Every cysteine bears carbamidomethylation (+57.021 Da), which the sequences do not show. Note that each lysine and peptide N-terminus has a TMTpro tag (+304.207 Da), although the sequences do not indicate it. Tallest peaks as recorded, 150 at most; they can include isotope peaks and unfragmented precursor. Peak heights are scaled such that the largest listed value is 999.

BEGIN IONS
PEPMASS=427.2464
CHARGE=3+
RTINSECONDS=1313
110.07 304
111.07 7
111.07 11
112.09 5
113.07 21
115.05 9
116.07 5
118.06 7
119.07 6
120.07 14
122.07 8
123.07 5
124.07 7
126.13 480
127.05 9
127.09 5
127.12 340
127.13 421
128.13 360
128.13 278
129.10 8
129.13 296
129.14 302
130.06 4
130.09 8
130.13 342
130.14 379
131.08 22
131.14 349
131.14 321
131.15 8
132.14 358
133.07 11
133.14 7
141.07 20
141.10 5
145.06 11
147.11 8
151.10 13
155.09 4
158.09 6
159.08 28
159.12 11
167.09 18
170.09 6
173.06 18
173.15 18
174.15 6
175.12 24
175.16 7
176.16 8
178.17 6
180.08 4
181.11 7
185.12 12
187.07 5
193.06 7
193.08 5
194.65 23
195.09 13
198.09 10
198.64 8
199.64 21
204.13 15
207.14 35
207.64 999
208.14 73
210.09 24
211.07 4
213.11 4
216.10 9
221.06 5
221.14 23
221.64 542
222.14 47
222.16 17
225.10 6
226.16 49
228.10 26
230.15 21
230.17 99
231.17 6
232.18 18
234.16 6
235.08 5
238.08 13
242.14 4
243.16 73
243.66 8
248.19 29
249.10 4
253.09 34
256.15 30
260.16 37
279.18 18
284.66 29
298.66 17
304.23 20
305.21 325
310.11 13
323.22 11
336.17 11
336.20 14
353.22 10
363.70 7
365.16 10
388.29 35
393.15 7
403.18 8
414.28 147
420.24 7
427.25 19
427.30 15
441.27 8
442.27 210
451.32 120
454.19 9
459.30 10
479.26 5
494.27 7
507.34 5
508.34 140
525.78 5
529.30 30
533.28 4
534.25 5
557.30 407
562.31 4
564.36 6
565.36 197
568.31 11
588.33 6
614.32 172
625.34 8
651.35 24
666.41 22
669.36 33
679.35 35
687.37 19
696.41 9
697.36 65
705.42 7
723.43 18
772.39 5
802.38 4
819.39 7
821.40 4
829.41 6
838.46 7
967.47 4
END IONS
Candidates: {"HGGTDGK": "55%"}
Measured neutral mass: 1278.717 Da
Interpreted peaks: 110.07 H immonium; 111.07 H immonium 13C; 126.13 reporter ion; 127.12 reporter ion; 127.13 reporter ion; 128.13 reporter ion; 128.13 reporter ion; 129.13 reporter ion; 129.14 reporter ion; 130.13 reporter ion; 130.14 reporter ion; 131.14 reporter ion; 131.14 reporter ion; 131.15 reporter ion; 132.14 reporter ion; 133.14 reporter ion; 198.09 int GGT-18; 216.10 int GGT; 221.64 b(1)^2+; 222.14 b(1)^2+ 13C; 226.16 y(1)^2+; 305.21 cleaved tag; 414.28 a(1); 427.25 prec^3+; 442.27 b(1); 451.32 y(1); 508.34 y(2); 772.39 b(5); 829.41 b(6); 838.46 y(6)

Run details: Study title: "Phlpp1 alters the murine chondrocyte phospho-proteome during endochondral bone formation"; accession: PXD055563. Source species: Mus musculus. Sample conditions: material: chondrocytes; extract: total protein (unenriched); fraction: 12. enzyme=trypsin. The data come from Orbitrap Fusion Lumos.